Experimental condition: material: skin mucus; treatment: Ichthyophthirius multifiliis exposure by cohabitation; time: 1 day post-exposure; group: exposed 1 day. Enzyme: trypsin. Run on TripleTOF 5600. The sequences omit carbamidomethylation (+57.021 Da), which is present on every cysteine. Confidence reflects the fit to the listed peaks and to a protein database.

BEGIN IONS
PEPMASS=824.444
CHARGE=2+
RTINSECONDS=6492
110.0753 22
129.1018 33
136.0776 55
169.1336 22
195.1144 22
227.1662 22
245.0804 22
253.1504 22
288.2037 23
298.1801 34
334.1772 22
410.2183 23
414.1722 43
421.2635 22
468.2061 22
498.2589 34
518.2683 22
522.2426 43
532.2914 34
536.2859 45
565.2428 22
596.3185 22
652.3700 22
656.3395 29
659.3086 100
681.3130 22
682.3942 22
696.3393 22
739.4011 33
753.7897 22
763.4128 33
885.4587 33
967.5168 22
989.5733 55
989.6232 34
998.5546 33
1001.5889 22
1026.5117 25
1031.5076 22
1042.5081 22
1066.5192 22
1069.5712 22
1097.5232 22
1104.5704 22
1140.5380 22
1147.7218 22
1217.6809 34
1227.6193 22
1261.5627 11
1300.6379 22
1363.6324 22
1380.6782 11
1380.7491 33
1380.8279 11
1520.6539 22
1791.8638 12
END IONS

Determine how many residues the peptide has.
Peptide length = 13 residues.

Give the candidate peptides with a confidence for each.
(-17.03)-QRYLDLILNDFVR
Probability: 0.99
Not ruled out: n/a

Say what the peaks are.
immonium Y at 136.0776; b3-NH3 at 414.1722; y3 at 421.2635; y4-H2O at 518.2683; y4 at 536.2859; b5 at 659.3086; y6 at 763.4128; y8 at 989.5733; b8 at 998.5546; y10 at 1217.6809; b10 at 1227.6193; y11 at 1380.7491

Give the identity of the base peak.
At m/z 659.3086: b5, corresponding to the first 5 residues (QRYLD), charge 1+.

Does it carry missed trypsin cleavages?
missed=1; after R2.

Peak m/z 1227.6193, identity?
The ion observed at m/z 1227.6193 is b10. It represents the first 10 residues (QRYLDLILND), charge 1+.